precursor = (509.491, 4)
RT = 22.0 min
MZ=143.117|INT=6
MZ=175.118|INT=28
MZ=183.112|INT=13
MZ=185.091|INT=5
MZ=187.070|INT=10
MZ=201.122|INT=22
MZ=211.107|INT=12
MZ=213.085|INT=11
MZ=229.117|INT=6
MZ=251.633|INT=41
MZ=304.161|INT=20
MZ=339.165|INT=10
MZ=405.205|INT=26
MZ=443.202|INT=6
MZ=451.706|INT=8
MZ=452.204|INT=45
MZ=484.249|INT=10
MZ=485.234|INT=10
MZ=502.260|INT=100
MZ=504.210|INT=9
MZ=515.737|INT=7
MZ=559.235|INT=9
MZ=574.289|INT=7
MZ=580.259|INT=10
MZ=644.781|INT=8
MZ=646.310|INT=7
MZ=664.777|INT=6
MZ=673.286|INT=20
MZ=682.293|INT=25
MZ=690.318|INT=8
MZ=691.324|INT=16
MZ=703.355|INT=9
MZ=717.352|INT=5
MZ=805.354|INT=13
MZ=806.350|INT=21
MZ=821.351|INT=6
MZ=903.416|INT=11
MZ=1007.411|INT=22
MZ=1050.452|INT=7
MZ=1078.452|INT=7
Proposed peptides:
* EVQPHRDEGEEGAVPTER (prob. 90%)
Mods: none
Elemental formula: C83H131N27O33
Protein's organism: Nitrospira moscoviensis
Peptide ends: one end was not made by the enzyme
Residues the ladder does not order: E1-V2, Q3-R6, D7-G12, A13-V14
Peak assignments: 175.118 (y1 +R) | 304.161 (y2 +E) | 405.205 (y3 +T) | 502.260 (y4 +P) | 251.633 (y4++) | 644.781 (y12++) | 229.117 (b2 +EV) | 682.293 (b12++) | 484.249 (y4-H2O) | 485.234 (y4-NH3) | 211.107 (b2-H2O) | 339.165 (b3-H2O) | 515.737 (b9-H2O++) | 580.259 (b10-H2O++) | 673.286 (b12-H2O++) | 201.122 (a2) | 187.070 (internal EG)

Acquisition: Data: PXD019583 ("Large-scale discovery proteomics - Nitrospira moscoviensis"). The sample was obtained from Nitrospira moscoviensis. Experimental condition: run type: fraction series; strain: M-1; genome: NZ_CP011801.1; material: cells; medium: NOB mineral salts medium with nitrite; setting: membrane bioreactor, steady state; extract: soluble protein fraction, high pH reversed-phase fractionated; fraction: high pH fraction 1. Digestion protease: trypsin. Spectrometer: Q Exactive.